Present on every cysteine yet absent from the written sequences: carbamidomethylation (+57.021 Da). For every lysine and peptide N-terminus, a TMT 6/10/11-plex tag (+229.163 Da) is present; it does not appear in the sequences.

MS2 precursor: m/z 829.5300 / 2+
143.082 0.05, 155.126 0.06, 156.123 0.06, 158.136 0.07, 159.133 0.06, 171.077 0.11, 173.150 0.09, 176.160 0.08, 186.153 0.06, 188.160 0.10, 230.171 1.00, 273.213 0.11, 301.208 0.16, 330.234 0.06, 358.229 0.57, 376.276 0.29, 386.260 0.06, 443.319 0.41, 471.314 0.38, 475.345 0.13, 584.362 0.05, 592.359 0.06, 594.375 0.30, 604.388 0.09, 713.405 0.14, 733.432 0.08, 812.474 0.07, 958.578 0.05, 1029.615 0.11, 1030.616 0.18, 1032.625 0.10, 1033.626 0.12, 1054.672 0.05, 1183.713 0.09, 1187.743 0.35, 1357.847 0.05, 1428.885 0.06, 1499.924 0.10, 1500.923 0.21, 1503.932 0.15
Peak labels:
ion	m/z
y1 +K	376.276
y2 +V	475.345
y3 +E	604.388
y4 +E	733.432
y6 +PK	1187.743
y6(2+)	594.375
y8 +GI	1357.847
b1 +A	301.208
b2 +G	358.229
b3 +I	471.314
b6 +PKE	1054.672
b7 +E	1183.713
b7(2+)	592.359
a1	273.213
a2	330.234
a3	443.319
int PKE	584.362
int PKEE	713.405
int PKEEV	812.474
intact tag	230.171
Rank 1: AGIPKEEVK
Match confidence: 99%
Calculated monoisotopic mass: 1657.0383 Da
Precursor mass error: +4.3 ppm
Matched intensity: 70%
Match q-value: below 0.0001
From protein: Acetyl-CoA acetyltransferase, mitochondrial (Acat1, Q8QZT1)
Species: Mus musculus
Stretches of unproven order: P4-K5

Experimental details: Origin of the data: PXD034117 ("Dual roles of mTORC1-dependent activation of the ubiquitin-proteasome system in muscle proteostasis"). Organism: Mus musculus. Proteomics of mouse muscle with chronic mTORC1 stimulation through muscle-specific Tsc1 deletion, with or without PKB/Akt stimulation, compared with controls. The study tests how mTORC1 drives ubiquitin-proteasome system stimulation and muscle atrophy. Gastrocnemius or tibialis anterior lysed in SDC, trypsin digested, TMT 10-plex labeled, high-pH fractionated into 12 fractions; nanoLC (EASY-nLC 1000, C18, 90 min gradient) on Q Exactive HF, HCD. Enzymatic digestion was performed using trypsin. Mass spectrometer: Q Exactive HF.